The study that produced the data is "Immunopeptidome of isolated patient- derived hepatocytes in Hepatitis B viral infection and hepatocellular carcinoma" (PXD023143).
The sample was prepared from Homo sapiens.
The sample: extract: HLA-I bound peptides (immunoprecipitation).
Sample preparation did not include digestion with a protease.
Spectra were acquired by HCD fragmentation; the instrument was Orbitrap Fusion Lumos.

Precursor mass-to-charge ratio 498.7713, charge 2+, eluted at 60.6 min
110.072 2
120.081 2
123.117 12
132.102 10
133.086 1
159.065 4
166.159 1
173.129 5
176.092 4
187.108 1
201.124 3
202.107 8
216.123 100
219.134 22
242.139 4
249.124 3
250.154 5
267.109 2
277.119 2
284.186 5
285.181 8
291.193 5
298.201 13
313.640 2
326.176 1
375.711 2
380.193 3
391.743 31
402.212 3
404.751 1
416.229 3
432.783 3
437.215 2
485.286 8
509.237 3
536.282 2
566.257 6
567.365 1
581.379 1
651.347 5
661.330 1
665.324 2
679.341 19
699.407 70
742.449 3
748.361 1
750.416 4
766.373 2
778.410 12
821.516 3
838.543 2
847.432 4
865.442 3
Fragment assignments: 132.10 (y1 +L), 219.13 (y2 +S), 380.19 (b3 +LEH), 509.24 (b4 +E), 566.26 (b5 +G), 679.34 (b6 +L), 778.41 (b7 +V), 865.44 (b8 +S), 201.12 (y2-H2O), 661.33 (b6-H2O), 847.43 (b8-H2O), 651.35 (a6), 750.42 (a7), 437.22 (int HEGL), 110.07 (H immonium)
Proposed peptide: LEHEGLVSL
Est. probability: 0.99
Elemental formula: C44H73N11O15
Source protein: Protein mono-ADP-ribosyltransferase PARP10 (PARP10, Q53GL7)
Measured neutral mass: 995.528 Da
Order taken from the database: L1-H3